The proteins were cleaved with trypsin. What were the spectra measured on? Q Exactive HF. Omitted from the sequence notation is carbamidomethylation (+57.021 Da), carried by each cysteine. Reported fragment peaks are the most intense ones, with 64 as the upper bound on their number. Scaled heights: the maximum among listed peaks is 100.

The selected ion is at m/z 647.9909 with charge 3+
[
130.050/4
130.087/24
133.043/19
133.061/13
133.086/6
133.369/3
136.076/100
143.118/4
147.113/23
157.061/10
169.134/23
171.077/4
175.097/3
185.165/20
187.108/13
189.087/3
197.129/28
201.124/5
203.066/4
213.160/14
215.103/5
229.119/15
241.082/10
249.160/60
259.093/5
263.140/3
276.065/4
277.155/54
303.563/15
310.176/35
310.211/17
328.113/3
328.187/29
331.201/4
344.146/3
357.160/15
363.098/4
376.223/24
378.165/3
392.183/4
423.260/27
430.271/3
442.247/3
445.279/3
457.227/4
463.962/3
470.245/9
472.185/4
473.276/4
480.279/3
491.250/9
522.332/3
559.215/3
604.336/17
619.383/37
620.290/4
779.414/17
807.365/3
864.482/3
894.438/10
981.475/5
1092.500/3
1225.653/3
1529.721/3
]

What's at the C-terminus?
Lysine, symbol K.

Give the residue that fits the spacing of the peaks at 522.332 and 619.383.
Measured gap 97.051 versus residue mass 97.053: a match to proline (P).

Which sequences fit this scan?
* YLVLDVEESDCPVLYK, probability 99%

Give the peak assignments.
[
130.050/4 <unassigned>
130.087/24 <y1-NH3>
133.043/19 <imm(C(cam))>
133.061/13 <unassigned>
133.086/6 <unassigned>
133.369/3 <unassigned>
136.076/100 <imm(Y)>
143.118/4 <unassigned>
147.113/23 <y1>
157.061/10 <unassigned>
169.134/23 <internal PV-CO>
171.077/4 <unassigned>
175.097/3 <unassigned>
185.165/20 <internal LV-CO>
187.108/13 <internal DV-CO>
189.087/3 <unassigned>
197.129/28 <internal PV>
201.124/5 <internal LD-CO>
203.066/4 <internal SD>
213.160/14 <internal LV>
215.103/5 <internal DV>
229.119/15 <internal LD>
241.082/10 <internal EE-H2O>
249.160/60 <a2>
259.093/5 <internal EE>
263.140/3 <unassigned>
276.065/4 <internal DC>
277.155/54 <b2>
303.563/15 <unassigned>
310.176/35 <y2>
310.211/17 <internal PVL>
328.113/3 <unassigned>
328.187/29 <internal VLD>
331.201/4 <unassigned>
344.146/3 <internal DVE>
357.160/15 <internal CPV>
363.098/4 <internal SDC>
376.223/24 <b3>
378.165/3 <unassigned>
392.183/4 <unassigned>
423.260/27 <y3>
430.271/3 <unassigned>
442.247/3 <unassigned>
445.279/3 <unassigned>
457.227/4 <internal LDVE>
463.962/3 <unassigned>
470.245/9 <internal CPVL>
472.185/4 <internal DCPV>
473.276/4 <internal PVLY>
480.279/3 <unassigned>
491.250/9 <unassigned>
522.332/3 <y4>
559.215/3 <unassigned>
604.336/17 <b5>
619.383/37 <y5>
620.290/4 <y10 2+>
779.414/17 <y6>
807.365/3 <unassigned>
864.482/3 <unassigned>
894.438/10 <y7>
981.475/5 <y8>
1092.500/3 <y9-H2O>
1225.653/3 <unassigned>
1529.721/3 <unassigned>
]